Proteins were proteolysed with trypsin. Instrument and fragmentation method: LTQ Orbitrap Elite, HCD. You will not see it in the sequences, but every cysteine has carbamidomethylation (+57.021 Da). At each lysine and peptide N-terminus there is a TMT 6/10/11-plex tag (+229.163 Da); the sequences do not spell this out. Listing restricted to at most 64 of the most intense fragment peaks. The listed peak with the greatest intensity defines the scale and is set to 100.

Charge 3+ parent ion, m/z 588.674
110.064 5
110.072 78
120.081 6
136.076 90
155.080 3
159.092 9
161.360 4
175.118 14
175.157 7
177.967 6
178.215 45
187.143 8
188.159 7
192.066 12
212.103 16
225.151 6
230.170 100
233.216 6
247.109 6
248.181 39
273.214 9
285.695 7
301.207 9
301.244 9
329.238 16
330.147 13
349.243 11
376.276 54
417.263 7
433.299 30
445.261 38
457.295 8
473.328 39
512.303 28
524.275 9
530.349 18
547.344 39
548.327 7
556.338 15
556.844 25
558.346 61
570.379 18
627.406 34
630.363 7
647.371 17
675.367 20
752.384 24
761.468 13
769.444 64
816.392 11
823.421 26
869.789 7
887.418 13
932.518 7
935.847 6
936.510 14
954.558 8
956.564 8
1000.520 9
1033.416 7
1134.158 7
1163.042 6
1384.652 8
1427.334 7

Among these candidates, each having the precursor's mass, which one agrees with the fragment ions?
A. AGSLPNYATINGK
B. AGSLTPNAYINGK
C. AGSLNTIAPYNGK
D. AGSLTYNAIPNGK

Option A, AGSLPNYATINGK.

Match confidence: very strong, 99%
Explained peaks: 230.170 whole tag, 136.076 imm(Y), 769.444 b6, 558.346 b4, 376.276 y1, 547.344 y3, 445.261 b3, 433.299 y2, 530.349 a4, 761.468 y5, 301.207 b1, 273.214 a1, 417.263 a3, 932.518 b7